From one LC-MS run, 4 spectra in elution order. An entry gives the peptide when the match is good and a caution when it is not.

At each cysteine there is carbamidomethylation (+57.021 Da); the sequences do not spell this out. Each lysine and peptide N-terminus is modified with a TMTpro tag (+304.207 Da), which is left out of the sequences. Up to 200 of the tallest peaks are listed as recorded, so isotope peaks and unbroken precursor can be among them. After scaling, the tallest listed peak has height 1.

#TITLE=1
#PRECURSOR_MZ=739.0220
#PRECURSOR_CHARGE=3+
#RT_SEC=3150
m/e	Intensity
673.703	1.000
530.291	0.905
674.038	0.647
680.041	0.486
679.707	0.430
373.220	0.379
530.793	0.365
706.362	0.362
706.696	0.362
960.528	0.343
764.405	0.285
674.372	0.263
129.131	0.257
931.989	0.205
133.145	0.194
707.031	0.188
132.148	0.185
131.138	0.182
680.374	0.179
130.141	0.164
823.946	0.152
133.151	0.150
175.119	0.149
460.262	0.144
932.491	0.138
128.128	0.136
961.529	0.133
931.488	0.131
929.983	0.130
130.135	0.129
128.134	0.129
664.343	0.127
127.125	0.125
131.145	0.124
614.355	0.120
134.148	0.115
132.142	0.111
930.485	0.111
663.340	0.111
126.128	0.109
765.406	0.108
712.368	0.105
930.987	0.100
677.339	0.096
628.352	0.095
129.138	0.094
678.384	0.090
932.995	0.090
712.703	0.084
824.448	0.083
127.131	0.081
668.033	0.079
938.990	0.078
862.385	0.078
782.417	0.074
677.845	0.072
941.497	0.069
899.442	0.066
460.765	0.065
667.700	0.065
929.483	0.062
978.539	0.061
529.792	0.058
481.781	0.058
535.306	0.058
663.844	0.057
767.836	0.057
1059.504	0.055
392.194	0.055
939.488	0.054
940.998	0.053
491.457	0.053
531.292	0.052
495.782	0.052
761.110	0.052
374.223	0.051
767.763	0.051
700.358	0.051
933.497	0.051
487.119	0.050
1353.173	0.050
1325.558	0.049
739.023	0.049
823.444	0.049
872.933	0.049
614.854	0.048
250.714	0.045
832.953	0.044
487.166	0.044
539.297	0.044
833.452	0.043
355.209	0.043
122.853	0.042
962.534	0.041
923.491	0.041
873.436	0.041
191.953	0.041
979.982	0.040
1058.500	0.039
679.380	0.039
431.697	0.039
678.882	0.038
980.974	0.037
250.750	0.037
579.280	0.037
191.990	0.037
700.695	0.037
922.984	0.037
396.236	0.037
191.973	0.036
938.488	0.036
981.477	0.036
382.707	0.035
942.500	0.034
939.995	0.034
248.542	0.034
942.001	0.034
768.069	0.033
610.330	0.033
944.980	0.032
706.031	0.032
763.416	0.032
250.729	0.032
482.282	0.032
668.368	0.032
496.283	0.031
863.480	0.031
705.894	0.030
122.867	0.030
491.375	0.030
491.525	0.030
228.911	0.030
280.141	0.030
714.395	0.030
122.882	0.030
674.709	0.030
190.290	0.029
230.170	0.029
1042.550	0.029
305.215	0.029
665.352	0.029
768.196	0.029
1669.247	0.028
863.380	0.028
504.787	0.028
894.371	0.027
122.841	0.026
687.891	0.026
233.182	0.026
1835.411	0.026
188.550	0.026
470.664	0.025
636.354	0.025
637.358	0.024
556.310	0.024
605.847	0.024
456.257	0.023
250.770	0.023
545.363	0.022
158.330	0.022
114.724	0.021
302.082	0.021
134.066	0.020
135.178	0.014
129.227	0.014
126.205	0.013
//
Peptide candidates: {"TEEVRAS(ph)PVPGPGT(ph)PTR": "high, 99%"}
Mods: phosphorylation on S7 and phosphorylation on T14
Matched peaks: 175.119 -> y1 +R, 373.220 -> y3 +PT, 862.385 -> y8, 431.697 -> y8++, 1058.500 -> y10 +PV, 535.306 -> b2 +TE, 664.343 -> b3 +E, 763.416 -> b4 +V, 460.262 -> b5++ +R, 495.782 -> b6++ +A, 579.280 -> b7++ +S(ph), 677.339 -> b9++ +PV, 355.209 -> y3-H2O, 456.257 -> y4-H3PO4, 610.330 -> y6-H3PO4, 764.405 -> y8-H3PO4, 382.707 -> y8-H3PO4++, 863.480 -> y9-H3PO4, 960.528 -> y10-H3PO4, 767.836 -> y14-NH3++, 530.291 -> b7-H3PO4++, 628.352 -> b9-H3PO4++, 782.417 -> b13-H3PO4++, 872.933 -> b14-H3PO4++, 636.354 -> a3, 706.362 -> prec-H3PO4+++, 739.023 -> prec+++, 305.215 -> tag ion, 126.128 -> reporter ion, 127.125 -> reporter ion, 127.131 -> reporter ion, 128.128 -> reporter ion, 128.134 -> reporter ion, 129.131 -> reporter ion, 129.138 -> reporter ion, 130.135 -> reporter ion, 130.141 -> reporter ion, 131.138 -> reporter ion, 131.145 -> reporter ion, 132.142 -> reporter ion, 132.148 -> reporter ion, 133.145 -> reporter ion, 133.151 -> reporter ion, 134.148 -> reporter ion, 374.223 -> y3 isotope, 460.765 -> b5++ isotope, 496.283 -> b6++ isotope, 530.793 -> b7-H3PO4++ isotope, 531.292 -> b7-H3PO4++ 2nd isotope, 665.352 -> b3 isotope, 677.845 -> b9++ isotope, 706.696 -> prec-H3PO4+++ isotope, 707.031 -> prec-H3PO4+++ 2nd isotope, 765.406 -> y8-H3PO4 isotope, 873.436 -> b14-H3PO4++ isotope, 961.529 -> y10-H3PO4 isotope, 962.534 -> y10-H3PO4 2nd isotope

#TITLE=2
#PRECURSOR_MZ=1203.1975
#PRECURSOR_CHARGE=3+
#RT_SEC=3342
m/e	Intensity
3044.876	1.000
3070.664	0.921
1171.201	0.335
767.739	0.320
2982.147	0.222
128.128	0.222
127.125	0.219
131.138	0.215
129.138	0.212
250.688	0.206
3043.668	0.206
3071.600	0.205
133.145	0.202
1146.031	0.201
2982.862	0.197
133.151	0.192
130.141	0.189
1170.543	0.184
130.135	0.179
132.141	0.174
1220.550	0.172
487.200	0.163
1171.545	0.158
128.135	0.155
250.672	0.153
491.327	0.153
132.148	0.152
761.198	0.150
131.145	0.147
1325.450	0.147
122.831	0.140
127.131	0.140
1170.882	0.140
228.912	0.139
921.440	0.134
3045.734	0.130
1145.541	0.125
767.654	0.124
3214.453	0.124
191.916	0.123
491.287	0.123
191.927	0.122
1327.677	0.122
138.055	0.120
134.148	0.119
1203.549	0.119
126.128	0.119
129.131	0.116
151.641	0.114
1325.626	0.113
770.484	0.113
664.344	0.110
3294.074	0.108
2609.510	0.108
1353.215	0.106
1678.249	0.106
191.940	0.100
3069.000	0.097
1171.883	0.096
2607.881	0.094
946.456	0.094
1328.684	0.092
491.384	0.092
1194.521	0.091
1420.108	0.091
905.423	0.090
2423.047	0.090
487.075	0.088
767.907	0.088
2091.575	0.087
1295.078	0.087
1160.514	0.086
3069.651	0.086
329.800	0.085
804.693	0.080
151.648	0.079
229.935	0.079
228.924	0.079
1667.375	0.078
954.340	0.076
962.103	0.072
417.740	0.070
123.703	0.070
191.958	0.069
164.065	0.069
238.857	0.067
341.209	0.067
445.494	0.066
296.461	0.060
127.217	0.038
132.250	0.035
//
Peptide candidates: {"GLNGCDSPDPDADDSVGHS(ph)PESEDKYR": "low, 50%", "GLNGCDSPDPDADDS(ph)VGHSPESEDKYR": "very low, 10%"}
Positional isomers that this scan does not fully resolve.
Matched peaks, assuming the first: 770.484 -> y3 +KYR, 1327.677 -> y8, 664.344 -> y8++, 1194.521 -> y18++, 921.440 -> b6, 1220.550 -> b9 +SPD, 946.456 -> y14-H3PO4++, 1145.541 -> y18-H3PO4++, 1295.078 -> y21-H3PO4++, 1170.543 -> prec-H3PO4+++, 126.128 -> reporter ion, 127.125 -> reporter ion, 127.131 -> reporter ion, 128.128 -> reporter ion, 128.135 -> reporter ion, 129.131 -> reporter ion, 129.138 -> reporter ion, 130.135 -> reporter ion, 130.141 -> reporter ion, 131.138 -> reporter ion, 131.145 -> reporter ion, 132.141 -> reporter ion, 132.148 -> reporter ion, 133.145 -> reporter ion, 133.151 -> reporter ion, 134.148 -> reporter ion, 1170.882 -> prec-H3PO4+++ isotope, 1328.684 -> y8 isotope

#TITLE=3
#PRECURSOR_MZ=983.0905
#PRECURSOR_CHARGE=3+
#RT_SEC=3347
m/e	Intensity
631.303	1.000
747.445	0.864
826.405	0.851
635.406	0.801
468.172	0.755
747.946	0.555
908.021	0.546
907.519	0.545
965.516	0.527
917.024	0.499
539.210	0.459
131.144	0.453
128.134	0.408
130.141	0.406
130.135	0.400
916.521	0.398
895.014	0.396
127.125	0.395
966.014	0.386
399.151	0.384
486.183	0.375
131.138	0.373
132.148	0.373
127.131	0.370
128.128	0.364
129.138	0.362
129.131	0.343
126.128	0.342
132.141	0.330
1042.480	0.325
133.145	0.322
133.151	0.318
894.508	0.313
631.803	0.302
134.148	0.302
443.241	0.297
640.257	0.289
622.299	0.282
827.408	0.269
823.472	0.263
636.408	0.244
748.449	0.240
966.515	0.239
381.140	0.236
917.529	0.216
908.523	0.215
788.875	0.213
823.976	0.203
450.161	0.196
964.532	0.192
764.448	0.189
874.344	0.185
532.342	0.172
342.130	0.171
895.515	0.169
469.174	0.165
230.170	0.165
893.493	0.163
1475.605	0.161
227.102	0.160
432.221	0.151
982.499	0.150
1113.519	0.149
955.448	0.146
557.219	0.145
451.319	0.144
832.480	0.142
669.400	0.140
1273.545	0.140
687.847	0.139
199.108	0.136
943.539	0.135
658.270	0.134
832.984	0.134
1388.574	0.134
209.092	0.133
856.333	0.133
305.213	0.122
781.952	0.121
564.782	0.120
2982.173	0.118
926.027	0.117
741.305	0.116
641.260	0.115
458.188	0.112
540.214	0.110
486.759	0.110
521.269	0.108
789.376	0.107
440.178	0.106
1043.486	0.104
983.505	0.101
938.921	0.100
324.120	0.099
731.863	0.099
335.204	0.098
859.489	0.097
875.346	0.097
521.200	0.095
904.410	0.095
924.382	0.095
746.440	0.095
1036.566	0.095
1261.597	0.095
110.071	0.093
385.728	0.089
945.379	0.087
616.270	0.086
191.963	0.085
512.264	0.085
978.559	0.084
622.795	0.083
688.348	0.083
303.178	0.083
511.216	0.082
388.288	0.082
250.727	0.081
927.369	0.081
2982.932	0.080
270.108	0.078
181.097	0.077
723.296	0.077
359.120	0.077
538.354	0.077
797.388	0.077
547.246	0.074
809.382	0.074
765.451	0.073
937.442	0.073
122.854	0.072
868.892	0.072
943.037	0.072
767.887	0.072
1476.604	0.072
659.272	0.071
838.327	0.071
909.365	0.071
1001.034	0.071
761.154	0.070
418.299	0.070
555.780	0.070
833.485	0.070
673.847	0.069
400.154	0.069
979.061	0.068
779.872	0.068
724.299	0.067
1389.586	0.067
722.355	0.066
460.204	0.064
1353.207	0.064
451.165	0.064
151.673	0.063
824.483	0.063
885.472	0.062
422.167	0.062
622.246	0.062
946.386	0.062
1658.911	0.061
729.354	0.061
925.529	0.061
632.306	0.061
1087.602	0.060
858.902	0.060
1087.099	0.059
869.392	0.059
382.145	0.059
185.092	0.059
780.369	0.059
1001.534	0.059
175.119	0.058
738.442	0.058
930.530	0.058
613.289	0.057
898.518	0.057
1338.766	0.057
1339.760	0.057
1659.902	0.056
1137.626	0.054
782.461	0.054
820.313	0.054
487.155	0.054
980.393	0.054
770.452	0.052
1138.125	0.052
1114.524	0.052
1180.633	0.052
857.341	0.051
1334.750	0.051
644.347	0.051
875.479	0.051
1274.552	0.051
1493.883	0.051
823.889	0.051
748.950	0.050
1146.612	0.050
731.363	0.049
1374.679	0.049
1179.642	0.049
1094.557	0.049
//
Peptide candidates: {"INHTDSSSDLSDCASEPLS(ph)DEQR": "high, 99%"}
Mods: phosphorylation on S19
Matched peaks: 175.119 -> y1 +R, 303.178 -> y2 +Q, 432.221 -> y3 +E, 547.246 -> y4 +D, 924.382 -> y7 +PLS(ph), 418.299 -> b1 +I, 532.342 -> b2 +N, 669.400 -> b3 +H, 335.204 -> b3++, 770.452 -> b4 +T, 385.728 -> b4++, 885.472 -> b5 +D, 443.241 -> b5++, 486.759 -> b6++ +S, 1261.597 -> b9 +SSD, 631.303 -> b9++, 1374.679 -> b10 +L, 687.847 -> b10++, 731.363 -> b11++ +S, 788.875 -> b12++ +D, 868.892 -> b13++ +C, 904.410 -> b14++ +A, 616.270 -> y5-H3PO4, 729.354 -> y6-H3PO4, 826.405 -> y7-H3PO4, 955.448 -> y8-H3PO4, 1042.480 -> y9-H3PO4, 1113.519 -> y10-H3PO4, 1273.545 -> y11-H3PO4, 1388.574 -> y12-H3PO4, 1475.605 -> y13-H3PO4, 521.269 -> b7-H2O++, 564.782 -> b8-H2O++, 622.299 -> b9-H2O++, 722.355 -> b11-H2O++, 779.872 -> b12-H2O++, 938.921 -> b15-H2O++, 110.071 -> imm H, 305.213 -> tag ion, 126.128 -> reporter ion, 127.125 -> reporter ion, 127.131 -> reporter ion, 128.128 -> reporter ion, 128.134 -> reporter ion, 129.131 -> reporter ion, 129.138 -> reporter ion, 130.135 -> reporter ion, 130.141 -> reporter ion, 131.138 -> reporter ion, 131.144 -> reporter ion, 132.141 -> reporter ion, 132.148 -> reporter ion, 133.145 -> reporter ion, 133.151 -> reporter ion, 134.148 -> reporter ion, 622.795 -> b9-H2O++ isotope, 631.803 -> b9++ isotope, 632.306 -> b9++ 2nd isotope, 688.348 -> b10++ isotope, 780.369 -> b12-H2O++ isotope, 789.376 -> b12++ isotope, 827.408 -> y7-H3PO4 isotope, 869.392 -> b13++ isotope, 1043.486 -> y9-H3PO4 isotope, 1114.524 -> y10-H3PO4 isotope, 1274.552 -> y11-H3PO4 isotope, 1389.586 -> y12-H3PO4 isotope, 1476.604 -> y13-H3PO4 isotope

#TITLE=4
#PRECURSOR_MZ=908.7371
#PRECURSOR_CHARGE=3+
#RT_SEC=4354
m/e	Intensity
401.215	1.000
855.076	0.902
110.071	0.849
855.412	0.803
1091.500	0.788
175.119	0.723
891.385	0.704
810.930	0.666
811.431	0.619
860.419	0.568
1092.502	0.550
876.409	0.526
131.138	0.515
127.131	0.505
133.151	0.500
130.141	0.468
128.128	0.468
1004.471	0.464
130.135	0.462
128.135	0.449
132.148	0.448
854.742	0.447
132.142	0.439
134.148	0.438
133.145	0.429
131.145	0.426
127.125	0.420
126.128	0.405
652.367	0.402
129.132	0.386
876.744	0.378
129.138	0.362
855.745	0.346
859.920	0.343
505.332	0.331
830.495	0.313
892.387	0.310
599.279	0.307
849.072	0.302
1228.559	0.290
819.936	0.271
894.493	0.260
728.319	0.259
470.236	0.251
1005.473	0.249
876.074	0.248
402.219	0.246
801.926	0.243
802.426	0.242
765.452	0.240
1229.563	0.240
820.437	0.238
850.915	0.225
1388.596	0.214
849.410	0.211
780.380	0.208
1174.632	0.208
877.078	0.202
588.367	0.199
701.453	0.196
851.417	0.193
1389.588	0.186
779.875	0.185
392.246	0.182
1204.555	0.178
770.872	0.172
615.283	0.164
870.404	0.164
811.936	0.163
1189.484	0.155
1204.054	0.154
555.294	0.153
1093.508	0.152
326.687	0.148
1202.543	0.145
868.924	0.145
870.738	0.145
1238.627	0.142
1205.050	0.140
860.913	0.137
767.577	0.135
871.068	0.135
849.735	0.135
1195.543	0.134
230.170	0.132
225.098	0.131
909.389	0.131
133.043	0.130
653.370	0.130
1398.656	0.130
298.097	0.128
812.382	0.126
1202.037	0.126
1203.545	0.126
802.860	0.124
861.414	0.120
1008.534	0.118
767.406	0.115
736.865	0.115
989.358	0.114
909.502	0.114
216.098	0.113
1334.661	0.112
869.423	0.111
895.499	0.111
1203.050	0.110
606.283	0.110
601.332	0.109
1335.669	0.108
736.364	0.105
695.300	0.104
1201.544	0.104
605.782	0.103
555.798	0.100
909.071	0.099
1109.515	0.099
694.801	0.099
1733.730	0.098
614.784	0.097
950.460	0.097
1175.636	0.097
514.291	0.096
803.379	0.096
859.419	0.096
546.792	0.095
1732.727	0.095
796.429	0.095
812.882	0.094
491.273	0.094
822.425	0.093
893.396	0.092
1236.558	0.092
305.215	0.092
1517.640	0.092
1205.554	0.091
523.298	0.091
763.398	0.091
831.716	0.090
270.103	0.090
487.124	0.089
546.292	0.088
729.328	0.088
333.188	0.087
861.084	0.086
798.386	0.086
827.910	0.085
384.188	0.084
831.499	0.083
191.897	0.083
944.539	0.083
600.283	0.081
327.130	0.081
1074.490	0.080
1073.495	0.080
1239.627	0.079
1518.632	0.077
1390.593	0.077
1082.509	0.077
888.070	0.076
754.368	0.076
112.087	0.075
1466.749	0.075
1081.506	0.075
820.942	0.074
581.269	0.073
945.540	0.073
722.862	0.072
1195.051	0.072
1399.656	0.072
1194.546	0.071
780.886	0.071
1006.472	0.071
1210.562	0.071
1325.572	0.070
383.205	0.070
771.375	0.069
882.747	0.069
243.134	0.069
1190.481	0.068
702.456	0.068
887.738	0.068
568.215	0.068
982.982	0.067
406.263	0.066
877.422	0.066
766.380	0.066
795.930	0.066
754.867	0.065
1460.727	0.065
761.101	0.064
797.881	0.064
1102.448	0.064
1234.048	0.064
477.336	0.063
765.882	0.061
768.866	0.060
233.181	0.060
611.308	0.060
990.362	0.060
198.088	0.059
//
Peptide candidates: {"SLM(ox)LENTECHSIYEES(ph)PER": "high, 99%"}
Mods: oxidation on M3 and phosphorylation on S16
Matched peaks: 175.119 -> y1 +R, 401.215 -> y3 +PE, 568.215 -> y4 +S(ph), 989.358 -> y7 +YEE, 1102.448 -> y8 +I, 1189.484 -> y9 +S, 392.246 -> b1 +S, 505.332 -> b2 +L, 652.367 -> b3 +M(ox), 765.452 -> b4 +L, 894.493 -> b5 +E, 1008.534 -> b6 +N, 1238.627 -> b8 +TE, 1398.656 -> b9 +C, 383.205 -> y3-H2O, 384.188 -> y3-NH3, 470.236 -> y4-H3PO4, 599.279 -> y5-H3PO4, 728.319 -> y6-H3PO4, 891.385 -> y7-H3PO4, 1004.471 -> y8-H3PO4, 1091.500 -> y9-H3PO4, 1228.559 -> y10-H3PO4, 614.784 -> y10-H3PO4++, 1388.596 -> y11-H3PO4, 694.801 -> y11-H3PO4++, 1517.640 -> y12-H3PO4, 1732.727 -> y14-H3PO4, 588.367 -> b3-CH4SO, 701.453 -> b4-CH4SO, 830.495 -> b5-CH4SO, 944.539 -> b6-CH4SO, 1174.632 -> b8-CH4SO, 1334.661 -> b9-CH4SO, 859.419 -> b12-H2O++, 477.336 -> a2, 876.074 -> prec-H3PO4+++, 198.088 -> internal NT-H2O, 216.098 -> internal NT, 225.098 -> internal HS, 243.134 -> internal LE, 270.103 -> internal CH-CO, 298.097 -> internal CH, 110.071 -> imm H, 112.087 -> imm R-NH3, 133.043 -> imm C(cam), 305.215 -> tag ion, 126.128 -> reporter ion, 127.125 -> reporter ion, 127.131 -> reporter ion, 128.128 -> reporter ion, 128.135 -> reporter ion, 129.132 -> reporter ion, 129.138 -> reporter ion, 130.135 -> reporter ion, 130.141 -> reporter ion, 131.138 -> reporter ion, 131.145 -> reporter ion, 132.142 -> reporter ion, 132.148 -> reporter ion, 133.145 -> reporter ion, 133.151 -> reporter ion, 134.148 -> reporter ion, 402.219 -> y3 isotope, 600.283 -> y5-H3PO4 isotope, 653.370 -> b3 isotope, 695.300 -> y11-H3PO4++ isotope, 702.456 -> b4-CH4SO isotope, 729.328 -> y6-H3PO4 isotope, 831.499 -> b5-CH4SO isotope, 876.409 -> prec-H3PO4+++ isotope, 876.744 -> prec-H3PO4+++ 2nd isotope, 877.078 -> prec-H3PO4+++ 3rd isotope, 892.387 -> y7-H3PO4 isotope, 893.396 -> y7-H3PO4 2nd isotope, 895.499 -> b5 isotope, 945.540 -> b6-CH4SO isotope, 990.362 -> y7 isotope, 1005.473 -> y8-H3PO4 isotope, 1006.472 -> y8-H3PO4 2nd isotope, 1092.502 -> y9-H3PO4 isotope, 1093.508 -> y9-H3PO4 2nd isotope, 1175.636 -> b8-CH4SO isotope, 1190.481 -> y9 isotope, 1229.563 -> y10-H3PO4 isotope, 1239.627 -> b8 isotope, 1335.669 -> b9-CH4SO isotope, 1389.588 -> y11-H3PO4 isotope, 1390.593 -> y11-H3PO4 2nd isotope, 1399.656 -> b9 isotope, 1518.632 -> y12-H3PO4 isotope, 1733.730 -> y14-H3PO4 isotope

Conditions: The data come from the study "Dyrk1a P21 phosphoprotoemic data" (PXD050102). The biological material was derived from Mus musculus. Sample details: material: whole brain; time: postnatal day 21; extract: phosphopeptide immunoaffinity enrichment. Digestion: trypsin. MS/MS on Orbitrap Fusion, fragmentation by HCD.